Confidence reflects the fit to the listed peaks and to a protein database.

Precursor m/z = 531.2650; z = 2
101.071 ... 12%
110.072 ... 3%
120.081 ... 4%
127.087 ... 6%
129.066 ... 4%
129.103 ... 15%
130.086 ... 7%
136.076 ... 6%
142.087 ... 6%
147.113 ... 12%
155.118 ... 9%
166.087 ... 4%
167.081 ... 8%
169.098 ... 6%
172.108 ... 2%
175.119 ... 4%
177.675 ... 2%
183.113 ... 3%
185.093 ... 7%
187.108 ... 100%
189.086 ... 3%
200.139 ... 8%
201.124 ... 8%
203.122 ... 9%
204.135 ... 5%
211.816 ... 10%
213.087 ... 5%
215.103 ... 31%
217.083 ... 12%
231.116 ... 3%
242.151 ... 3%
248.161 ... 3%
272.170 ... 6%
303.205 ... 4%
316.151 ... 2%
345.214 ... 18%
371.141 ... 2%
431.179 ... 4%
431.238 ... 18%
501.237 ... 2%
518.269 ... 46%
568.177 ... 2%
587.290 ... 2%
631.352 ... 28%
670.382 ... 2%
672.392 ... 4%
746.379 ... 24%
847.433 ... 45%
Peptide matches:
- DVTDLSGGQR[Methyl] [80%]
Fragment matches: 101.071 imm(Q) | 172.108 y1-NH3 | 183.113 internal VT-H2O | 187.108 a2 | 189.086 internal TD-CO | 201.124 internal VT | 215.103 b2 | 217.083 internal TD | 316.151 b3 | 431.179 b4 | 431.238 y4 | 501.237 y5-NH3 | 518.269 y5 | 631.352 y6 | 746.379 y7 | 847.433 y8

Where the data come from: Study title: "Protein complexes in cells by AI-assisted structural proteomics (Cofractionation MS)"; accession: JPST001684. Source organism: Bacillus subtilis subsp. subtilis str. 168. Sample details: strain: 168. Protease for the digest: trypsin. Instrument = Q Exactive.